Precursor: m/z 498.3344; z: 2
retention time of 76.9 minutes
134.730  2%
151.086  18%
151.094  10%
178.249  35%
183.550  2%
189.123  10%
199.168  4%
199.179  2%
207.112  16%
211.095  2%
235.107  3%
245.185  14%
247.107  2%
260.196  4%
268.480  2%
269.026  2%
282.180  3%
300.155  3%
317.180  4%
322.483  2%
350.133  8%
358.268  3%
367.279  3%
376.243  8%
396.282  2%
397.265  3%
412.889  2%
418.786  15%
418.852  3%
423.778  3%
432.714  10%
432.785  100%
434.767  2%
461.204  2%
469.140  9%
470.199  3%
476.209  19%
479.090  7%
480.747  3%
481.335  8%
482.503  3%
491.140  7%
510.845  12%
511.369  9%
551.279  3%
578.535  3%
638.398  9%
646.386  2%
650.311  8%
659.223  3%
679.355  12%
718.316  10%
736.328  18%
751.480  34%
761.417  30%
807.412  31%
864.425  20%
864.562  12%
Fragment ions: 245.185 (y2 +LL) | 358.268 (y3 +L) | 638.398 (b6) | 751.480 (b7 +L) | 376.243 (b7^2+) | 864.562 (b8 +L) | 432.785 (b8^2+) | 151.086 (b2-H2O) | 423.778 (b8-H2O^2+)
Match: APRTVLLLL
Probability correct: 0.60
Competing matches: none of these, probability 0.40

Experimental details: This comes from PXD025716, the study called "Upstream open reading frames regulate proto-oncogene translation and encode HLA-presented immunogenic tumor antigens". The sample under study is from Homo sapiens. The sample: material: CD34-enriched hematopoietic progenitor cells from mobilized blood; clinical group: benign (no hematological malignancy); extract: HLA class I peptides (W6/32 immunoaffinity); method: nano-LC-MS/MS, Orbitrap Fusion Lumos, CID, positive. The experiment did not involve protease digestion of the sample. The technique used to fragment the peptides was CID.